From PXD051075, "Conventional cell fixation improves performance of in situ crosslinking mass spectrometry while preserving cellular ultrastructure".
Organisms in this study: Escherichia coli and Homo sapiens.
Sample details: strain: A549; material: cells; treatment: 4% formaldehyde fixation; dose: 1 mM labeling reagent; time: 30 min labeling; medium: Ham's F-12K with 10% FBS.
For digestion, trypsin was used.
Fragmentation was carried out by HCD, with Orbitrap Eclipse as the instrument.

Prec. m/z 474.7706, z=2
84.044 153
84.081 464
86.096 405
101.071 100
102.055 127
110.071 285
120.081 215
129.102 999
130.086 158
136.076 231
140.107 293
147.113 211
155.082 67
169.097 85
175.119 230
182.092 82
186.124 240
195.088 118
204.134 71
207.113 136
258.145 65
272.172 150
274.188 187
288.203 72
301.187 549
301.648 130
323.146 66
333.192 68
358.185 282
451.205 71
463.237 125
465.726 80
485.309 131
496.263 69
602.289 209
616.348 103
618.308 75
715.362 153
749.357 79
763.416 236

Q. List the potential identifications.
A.
* GKFMK[Propionyl]PGK (probable)

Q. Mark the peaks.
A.
- Imm-K-NH3, 84.081
- Imm-F, 120.081
- y1-H2O+, 129.102
- y1-NH3+, 130.086
- y1+, 147.113
- b2-NH3+, 169.097
- b2+, 186.124
- y2+, 204.134
- y3+, 301.187
- b3+, 333.192
- internal FMK[Propionyl], 463.237
- y4+, 485.309
- y5+, 616.348
- y6+, 763.416

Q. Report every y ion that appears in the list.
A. y1, y2, y3, y4, y5 and y6.

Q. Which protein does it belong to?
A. Large ribosomal subunit protein eL27 (RPL27, P61353, Homo sapiens), residues 2 to 9.

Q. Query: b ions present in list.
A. b2 and b3.